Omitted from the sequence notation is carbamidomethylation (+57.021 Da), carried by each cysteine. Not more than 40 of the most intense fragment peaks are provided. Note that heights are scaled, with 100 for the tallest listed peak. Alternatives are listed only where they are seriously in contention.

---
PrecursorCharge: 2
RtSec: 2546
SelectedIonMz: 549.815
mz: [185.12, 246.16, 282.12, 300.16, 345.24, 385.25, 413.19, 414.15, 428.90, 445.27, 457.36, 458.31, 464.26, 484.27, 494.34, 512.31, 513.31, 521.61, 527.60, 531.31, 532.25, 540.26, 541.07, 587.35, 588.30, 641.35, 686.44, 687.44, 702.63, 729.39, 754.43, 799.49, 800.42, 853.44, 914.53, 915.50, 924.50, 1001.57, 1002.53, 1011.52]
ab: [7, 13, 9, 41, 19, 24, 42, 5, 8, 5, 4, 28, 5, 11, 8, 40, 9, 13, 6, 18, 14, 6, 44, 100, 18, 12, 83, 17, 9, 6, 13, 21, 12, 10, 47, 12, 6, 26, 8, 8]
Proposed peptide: PSDLVELVAR
ID confidence: almost certain
Mods: none; Chemical formula: C48H83N13O16; Bond coverage: 9 of 9; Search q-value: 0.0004; Termini: one end was not made by the enzyme
Peak assignments:
185.12 → b2
246.16 → y2
282.12 → b3-H2O
300.16 → b3
345.24 → y3
385.25 → a4
413.19 → b4
414.15 → b4 M+1
458.31 → y4
484.27 → a5
494.34 → b5-H2O
512.31 → b5
513.31 → b5 M+1
541.07 → p-H2O++
587.35 → y5
588.30 → y5 M+1
641.35 → b6
686.44 → y6
687.44 → y6 M+1
754.43 → b7
799.49 → y7
800.42 → y7 M+1
853.44 → b8
914.53 → y8
915.50 → y8 M+1
924.50 → b9
1001.57 → y9
1002.53 → y9 M+1

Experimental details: Sample details: run type: standard; material: synthetic tryptic peptide pool. Fragmentation: CID; instrument: Orbitrap Fusion ETD. Fragments were measured at unit resolution, so match them within 0.5 m/z. Source: synthetic peptides.